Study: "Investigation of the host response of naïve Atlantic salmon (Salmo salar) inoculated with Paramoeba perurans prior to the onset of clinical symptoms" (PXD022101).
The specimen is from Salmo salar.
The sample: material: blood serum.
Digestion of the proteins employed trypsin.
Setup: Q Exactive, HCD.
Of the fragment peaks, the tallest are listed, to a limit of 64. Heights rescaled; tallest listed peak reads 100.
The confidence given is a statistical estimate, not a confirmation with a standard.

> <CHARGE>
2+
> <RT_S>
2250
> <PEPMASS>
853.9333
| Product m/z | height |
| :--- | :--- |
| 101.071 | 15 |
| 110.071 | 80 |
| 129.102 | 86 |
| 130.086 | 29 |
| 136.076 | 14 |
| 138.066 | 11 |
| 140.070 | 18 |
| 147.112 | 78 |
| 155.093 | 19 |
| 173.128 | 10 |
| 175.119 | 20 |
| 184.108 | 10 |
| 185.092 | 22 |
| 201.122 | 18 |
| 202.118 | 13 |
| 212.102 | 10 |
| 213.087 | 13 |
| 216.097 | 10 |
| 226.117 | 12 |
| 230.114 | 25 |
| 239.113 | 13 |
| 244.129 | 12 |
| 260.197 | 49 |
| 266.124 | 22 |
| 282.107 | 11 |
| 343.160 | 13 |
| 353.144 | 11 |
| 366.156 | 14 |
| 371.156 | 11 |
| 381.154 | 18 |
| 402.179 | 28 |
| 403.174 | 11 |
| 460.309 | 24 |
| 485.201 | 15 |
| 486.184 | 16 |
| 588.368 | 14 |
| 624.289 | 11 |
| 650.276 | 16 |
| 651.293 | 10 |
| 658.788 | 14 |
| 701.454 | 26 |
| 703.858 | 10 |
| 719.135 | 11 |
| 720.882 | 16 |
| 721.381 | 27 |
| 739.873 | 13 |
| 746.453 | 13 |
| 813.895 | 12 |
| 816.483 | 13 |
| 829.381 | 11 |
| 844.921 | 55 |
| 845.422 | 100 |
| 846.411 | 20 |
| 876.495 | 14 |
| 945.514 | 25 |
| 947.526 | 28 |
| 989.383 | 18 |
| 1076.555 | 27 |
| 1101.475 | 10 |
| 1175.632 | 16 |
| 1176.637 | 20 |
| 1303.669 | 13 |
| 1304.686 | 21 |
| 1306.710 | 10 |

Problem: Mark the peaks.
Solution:
147.112 y1
260.197 y2
460.309 y4
588.368 y5
701.454 y6
816.483 y7
945.514 y8
1076.555 y9
230.114 b2
624.289 b11++
129.102 y1-H2O
130.086 y1-NH3
212.102 b2-H2O
213.087 b2-NH3
371.156 b4-NH3
485.201 b5-H2O
486.184 b5-NH3
989.383 b9-NH3
1101.475 b10-H2O
658.788 b12-H2O++
101.071 a1
202.118 a2
844.921 precursor-H2O++
845.422 precursor-NH3++
173.128 internal SL-CO
201.122 internal SL
216.097 internal QS
244.129 internal DK

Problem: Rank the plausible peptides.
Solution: QTSADKMEDLQSLLK, probability 99%